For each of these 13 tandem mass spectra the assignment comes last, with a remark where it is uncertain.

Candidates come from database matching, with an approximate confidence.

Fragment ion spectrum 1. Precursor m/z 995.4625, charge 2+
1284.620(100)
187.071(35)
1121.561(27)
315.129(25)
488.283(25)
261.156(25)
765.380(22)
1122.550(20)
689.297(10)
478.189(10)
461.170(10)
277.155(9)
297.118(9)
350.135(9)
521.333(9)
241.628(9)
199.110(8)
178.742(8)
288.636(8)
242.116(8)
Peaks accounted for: {"261.16": "y2", "488.28": "y4", "1121.56": "y9", "1284.62": "y10", "350.14": "b3", "461.17": "b4-H2O", "187.07": "internal-GE", "297.12": "internal-GEQ-H2O", "315.13": "internal-GEQ"}
Best match: EYGEQVYDQLNYNLNK (fairly high, 90%)

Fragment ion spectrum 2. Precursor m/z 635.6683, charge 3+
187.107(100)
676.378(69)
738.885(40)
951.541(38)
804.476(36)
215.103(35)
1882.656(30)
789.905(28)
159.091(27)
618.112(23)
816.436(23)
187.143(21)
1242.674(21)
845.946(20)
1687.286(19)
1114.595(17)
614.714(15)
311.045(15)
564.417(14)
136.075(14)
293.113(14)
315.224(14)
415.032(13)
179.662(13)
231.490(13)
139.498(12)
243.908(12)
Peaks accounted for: {"676.38": "y6", "804.48": "y7", "951.54": "y8", "1114.60": "y9", "1242.67": "y10", "738.89": "y12++", "845.95": "y14++", "215.10": "b2", "187.11": "a2", "136.08": "Imm-Y"}
Best match: DVLTSFQYFKPVSAFR (fairly high, 90%)

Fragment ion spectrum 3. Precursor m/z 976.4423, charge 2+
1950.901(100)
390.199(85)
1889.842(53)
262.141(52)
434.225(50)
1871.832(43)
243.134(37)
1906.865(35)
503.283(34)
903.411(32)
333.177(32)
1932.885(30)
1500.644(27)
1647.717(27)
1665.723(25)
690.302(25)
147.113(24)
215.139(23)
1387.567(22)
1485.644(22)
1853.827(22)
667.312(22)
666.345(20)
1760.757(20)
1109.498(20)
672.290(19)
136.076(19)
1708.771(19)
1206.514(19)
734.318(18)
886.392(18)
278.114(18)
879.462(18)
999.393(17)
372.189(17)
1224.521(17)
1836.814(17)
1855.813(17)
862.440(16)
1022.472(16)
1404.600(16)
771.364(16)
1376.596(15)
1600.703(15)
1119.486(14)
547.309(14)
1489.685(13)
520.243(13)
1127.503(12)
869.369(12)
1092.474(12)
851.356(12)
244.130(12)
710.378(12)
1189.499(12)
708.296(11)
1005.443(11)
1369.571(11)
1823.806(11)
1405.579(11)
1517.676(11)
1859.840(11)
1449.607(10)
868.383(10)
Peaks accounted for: {"147.11": "y1", "262.14": "y2", "333.18": "y3", "1376.60": "b11", "244.13": "y2-H2O", "886.39": "y15-NH3++", "136.08": "Imm-Y"}
Best match: YIQTM[Oxidation]KAVM[Oxidation]DYDQADK (fairly high, 90%)

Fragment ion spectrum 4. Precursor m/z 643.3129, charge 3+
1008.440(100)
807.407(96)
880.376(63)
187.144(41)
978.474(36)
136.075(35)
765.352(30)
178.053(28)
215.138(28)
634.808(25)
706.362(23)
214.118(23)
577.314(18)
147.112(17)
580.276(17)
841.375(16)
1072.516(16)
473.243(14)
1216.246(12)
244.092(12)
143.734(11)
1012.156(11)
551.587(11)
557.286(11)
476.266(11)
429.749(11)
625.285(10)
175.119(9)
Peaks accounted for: {"147.11": "y1", "476.27": "y4", "577.31": "y5", "706.36": "y6", "807.41": "y7", "473.24": "b4", "765.35": "b6", "880.38": "b7", "1008.44": "b8", "187.14": "internal-IT-CO", "215.14": "internal-IT", "244.09": "internal-DQ", "136.08": "Imm-Y"}
Best match: SRTQYEDQITETSIEK (high, 99%)

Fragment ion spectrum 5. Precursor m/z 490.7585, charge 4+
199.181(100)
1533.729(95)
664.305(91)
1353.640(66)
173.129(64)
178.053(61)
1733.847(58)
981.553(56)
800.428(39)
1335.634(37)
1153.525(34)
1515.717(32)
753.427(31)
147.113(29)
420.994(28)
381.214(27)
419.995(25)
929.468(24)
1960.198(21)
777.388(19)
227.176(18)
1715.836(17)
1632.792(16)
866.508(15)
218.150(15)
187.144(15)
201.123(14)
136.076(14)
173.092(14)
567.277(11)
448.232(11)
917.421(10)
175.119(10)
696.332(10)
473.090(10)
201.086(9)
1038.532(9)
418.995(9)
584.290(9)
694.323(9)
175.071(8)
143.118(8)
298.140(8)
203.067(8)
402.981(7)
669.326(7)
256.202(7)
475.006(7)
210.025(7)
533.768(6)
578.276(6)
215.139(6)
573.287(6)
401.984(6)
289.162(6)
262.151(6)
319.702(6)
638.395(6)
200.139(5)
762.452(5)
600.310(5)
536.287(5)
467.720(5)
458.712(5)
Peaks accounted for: {"147.11": "y1", "218.15": "y2", "381.21": "y3", "567.28": "y5", "467.72": "y8++", "1533.73": "y13", "1632.79": "y14", "1733.85": "y15", "227.18": "b2", "200.14": "y2-H2O", "201.12": "y2-NH3", "458.71": "y8-H2O++", "1515.72": "y13-H2O", "1715.84": "y15-H2O", "199.18": "a2", "136.08": "Imm-Y"}
Best match: LITVTNRIDEHTADYAK (high, 99%)

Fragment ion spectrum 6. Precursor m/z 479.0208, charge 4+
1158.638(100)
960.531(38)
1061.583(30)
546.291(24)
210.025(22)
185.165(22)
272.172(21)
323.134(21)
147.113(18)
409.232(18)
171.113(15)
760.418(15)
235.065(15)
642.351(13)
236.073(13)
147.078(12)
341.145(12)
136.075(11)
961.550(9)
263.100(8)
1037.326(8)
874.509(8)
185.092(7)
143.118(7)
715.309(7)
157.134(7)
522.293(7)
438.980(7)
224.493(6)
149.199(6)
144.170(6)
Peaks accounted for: {"272.17": "y2", "409.23": "y3", "546.29": "y4", "760.42": "y6", "960.53": "y8", "1061.58": "y9", "1158.64": "y10", "642.35": "b7", "522.29": "y9-H2O++", "185.17": "a2", "185.09": "internal-PS"}
Best match: VIAPSSSLPTSLTIHHPR (fairly high, 90%)

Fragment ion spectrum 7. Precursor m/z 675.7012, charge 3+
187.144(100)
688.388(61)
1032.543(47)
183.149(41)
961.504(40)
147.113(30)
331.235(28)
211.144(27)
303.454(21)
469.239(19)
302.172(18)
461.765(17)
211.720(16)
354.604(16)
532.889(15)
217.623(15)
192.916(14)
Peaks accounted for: {"147.11": "y1", "331.24": "y3", "688.39": "y6", "961.50": "y8", "1032.54": "y9", "302.17": "b3", "187.14": "a2", "183.15": "internal-PI-CO", "211.14": "internal-PI"}
Best match: TLSPIPLAEAASWDLEAIK (fairly high, 90%)

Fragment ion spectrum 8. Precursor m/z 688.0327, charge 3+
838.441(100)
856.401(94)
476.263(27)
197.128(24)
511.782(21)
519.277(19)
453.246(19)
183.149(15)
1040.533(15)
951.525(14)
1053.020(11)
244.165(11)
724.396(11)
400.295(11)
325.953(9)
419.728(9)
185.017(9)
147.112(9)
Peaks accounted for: {"147.11": "y1", "519.28": "y5", "856.40": "y8", "1040.53": "y10", "453.25": "b4", "724.40": "b7", "838.44": "b8", "951.53": "b9", "183.15": "a2"}
Best match: IPNQISANIAAISSYVDASK (fairly high, 90%)

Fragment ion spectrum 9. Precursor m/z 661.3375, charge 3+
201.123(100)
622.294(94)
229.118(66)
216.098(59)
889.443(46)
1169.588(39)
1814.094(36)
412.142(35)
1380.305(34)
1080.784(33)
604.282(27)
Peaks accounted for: {"622.29": "y5", "1169.59": "y10", "229.12": "b2", "604.28": "y5-H2O", "201.12": "a2"}
Best match: VEINNDKGYTLINEGFR (low, 60%)

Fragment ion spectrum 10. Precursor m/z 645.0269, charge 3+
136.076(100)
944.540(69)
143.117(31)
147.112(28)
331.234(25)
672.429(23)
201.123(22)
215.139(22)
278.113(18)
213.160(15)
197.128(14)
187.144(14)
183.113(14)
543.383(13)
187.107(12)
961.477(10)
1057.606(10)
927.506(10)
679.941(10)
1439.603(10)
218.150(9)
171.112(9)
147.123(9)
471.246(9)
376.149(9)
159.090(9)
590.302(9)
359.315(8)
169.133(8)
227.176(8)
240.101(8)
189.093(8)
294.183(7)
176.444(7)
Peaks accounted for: {"147.11": "y1", "218.15": "y2", "331.23": "y3", "543.38": "y5", "672.43": "y6", "944.54": "y9", "1057.61": "y10", "171.11": "b2", "201.12": "y2-NH3", "927.51": "y9-NH3", "143.12": "a2", "187.11": "internal-SV", "213.16": "internal-VI", "227.18": "internal-LL", "278.11": "internal-YN", "136.08": "Imm-Y"}
Best match: GLYNSVELLGNTEVILAK (fairly high, 90%)

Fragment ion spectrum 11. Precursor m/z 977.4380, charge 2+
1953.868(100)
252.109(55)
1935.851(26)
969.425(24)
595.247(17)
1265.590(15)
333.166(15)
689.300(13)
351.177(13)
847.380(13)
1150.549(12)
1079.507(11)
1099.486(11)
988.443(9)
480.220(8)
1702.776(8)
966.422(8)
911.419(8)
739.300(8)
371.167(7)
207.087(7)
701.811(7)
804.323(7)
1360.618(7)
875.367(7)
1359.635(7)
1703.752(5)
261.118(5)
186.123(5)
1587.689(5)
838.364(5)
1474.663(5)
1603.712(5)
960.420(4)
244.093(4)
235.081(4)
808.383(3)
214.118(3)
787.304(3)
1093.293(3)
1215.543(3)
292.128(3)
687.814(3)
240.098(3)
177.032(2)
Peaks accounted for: {"875.37": "y6", "988.44": "y7", "739.30": "b6", "966.42": "b8", "1079.51": "b9", "1953.87": "p"}
Best match: GHEMHFLNIKEC[+58.0055]YM[+15.9949]K (low, 60%)

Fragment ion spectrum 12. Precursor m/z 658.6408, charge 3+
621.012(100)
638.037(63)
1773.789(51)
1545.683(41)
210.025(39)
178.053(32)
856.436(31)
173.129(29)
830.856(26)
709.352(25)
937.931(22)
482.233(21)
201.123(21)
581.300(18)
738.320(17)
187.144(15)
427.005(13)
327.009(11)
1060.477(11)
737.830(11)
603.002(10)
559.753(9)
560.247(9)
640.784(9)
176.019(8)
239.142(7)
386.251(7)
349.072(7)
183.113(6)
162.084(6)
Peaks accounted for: {"482.23": "y4", "581.30": "y5", "709.35": "y7", "856.44": "y8", "640.78": "y12++", "737.83": "y14++", "1545.68": "y15", "830.86": "y16++", "1773.79": "y17", "937.93": "y18++", "201.12": "b2", "559.75": "b11++", "183.11": "b2-H2O", "173.13": "a2"}
Best match: VTLDAGHGDHDFGAVYSGR (high, 99%)

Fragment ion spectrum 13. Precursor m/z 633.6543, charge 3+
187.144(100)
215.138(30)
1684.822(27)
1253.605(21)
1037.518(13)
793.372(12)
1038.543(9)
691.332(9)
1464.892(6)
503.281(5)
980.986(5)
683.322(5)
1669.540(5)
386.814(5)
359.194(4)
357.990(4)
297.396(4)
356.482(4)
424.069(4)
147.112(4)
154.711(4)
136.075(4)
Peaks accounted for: {"147.11": "y1", "503.28": "y4", "1037.52": "y8", "1253.61": "y10", "691.33": "y11++", "793.37": "y13++", "1684.82": "y14", "215.14": "b2", "187.14": "a2", "136.08": "Imm-Y"}
Best match: TIVGFQSEYDQKLNEK (fairly high, 90%)

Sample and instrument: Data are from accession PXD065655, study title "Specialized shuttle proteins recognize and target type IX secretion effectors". Derived from Flavobacterium johnsoniae. Cleaved with trypsin. Acquisition was done on Q Exactive Plus. The peak lists were processed by MaxQuant, which moves fragments of known charge to their 1+ m/z.